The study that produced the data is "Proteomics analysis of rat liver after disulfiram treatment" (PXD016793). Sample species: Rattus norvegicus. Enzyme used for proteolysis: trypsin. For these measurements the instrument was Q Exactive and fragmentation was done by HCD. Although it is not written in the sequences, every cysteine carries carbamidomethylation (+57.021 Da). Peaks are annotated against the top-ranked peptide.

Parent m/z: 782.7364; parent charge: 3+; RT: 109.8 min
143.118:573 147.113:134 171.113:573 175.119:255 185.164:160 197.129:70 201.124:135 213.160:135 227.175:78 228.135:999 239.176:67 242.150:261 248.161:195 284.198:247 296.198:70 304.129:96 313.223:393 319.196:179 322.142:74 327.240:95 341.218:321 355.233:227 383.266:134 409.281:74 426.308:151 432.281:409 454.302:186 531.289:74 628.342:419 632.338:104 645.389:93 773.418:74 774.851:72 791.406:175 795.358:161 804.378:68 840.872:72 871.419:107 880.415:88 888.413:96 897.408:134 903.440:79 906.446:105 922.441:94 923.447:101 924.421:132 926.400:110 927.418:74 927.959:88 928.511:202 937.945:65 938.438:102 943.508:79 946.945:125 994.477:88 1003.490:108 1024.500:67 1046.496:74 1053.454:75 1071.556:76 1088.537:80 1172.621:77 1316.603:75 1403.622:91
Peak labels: a2+ = 143.118, y1+ = 147.113, b2+ = 171.113, internal LV-CO = 185.164, internal LV = 213.160, internal LL = 227.175, b3+ = 228.135, internal AGL = 242.150, y2+ = 248.161, internal GLL = 284.198, a4+ = 313.223, y3+ = 319.196, b4+ = 341.218, internal AGLL = 355.233, internal GLLV = 383.266, a5+ = 426.308, y4+ = 432.281, b5+ = 454.302, y5-H2O+ = 632.338, y12-H2O++ = 774.851, y13++ = 840.872, y14-H2O++ = 888.413, y14++ = 897.408, y15-H2O++ = 937.945, y15-NH3++ = 938.438, y15++ = 946.945, y16-H2O++ = 994.477, y16++ = 1003.490, y8-H2O+ = 1046.496, y18++ = 1088.537, y10+ = 1316.603, y11+ = 1403.622
Proposed sequence: VAGLLVLNYSHDYNHW[+31.9898]LATK (confidence 0.85)
Cleavages seen: 12 of 19; Source protein: Carbamoyl-phosphate synthase [ammonia], mitochondrial (Cps1, P07756)